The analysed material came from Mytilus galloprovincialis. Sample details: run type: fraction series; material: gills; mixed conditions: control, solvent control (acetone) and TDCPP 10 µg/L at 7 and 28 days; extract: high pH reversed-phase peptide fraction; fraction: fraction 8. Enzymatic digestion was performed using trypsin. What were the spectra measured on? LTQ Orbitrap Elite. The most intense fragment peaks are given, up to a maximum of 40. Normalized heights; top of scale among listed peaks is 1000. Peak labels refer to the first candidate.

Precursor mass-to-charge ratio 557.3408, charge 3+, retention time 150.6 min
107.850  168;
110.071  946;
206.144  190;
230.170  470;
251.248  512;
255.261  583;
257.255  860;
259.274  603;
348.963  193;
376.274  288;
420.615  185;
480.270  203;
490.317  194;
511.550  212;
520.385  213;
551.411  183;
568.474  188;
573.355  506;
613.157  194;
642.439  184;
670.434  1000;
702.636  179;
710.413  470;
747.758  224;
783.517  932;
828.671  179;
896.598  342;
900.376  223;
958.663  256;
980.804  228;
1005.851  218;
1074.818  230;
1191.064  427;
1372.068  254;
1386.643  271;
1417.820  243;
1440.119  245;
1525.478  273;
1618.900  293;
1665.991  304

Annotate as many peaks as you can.
y1 at 376.274 | y2 at 490.317 | b4 at 670.434 | b5 at 783.517 | b6 at 896.598 | y3-CH4SO at 573.355 | y4-CH4SO at 710.413 | a4 at 642.439 | H immonium at 110.071 | whole tag at 230.170

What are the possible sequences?
(tmt)-VIDLLLHM(ox)NK(tmt) [98%]

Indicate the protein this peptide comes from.
Glyceraldehyde-3-phosphate dehydrogenase (MGAL_10B004219, A0A8B6DZ81), residues 322 to 331.

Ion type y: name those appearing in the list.
y1 and y2.

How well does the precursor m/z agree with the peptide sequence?
The theoretical value, m/z 557.3407, yields a relative error of +0.2 ppm.

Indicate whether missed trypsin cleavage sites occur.
The peptide contains none.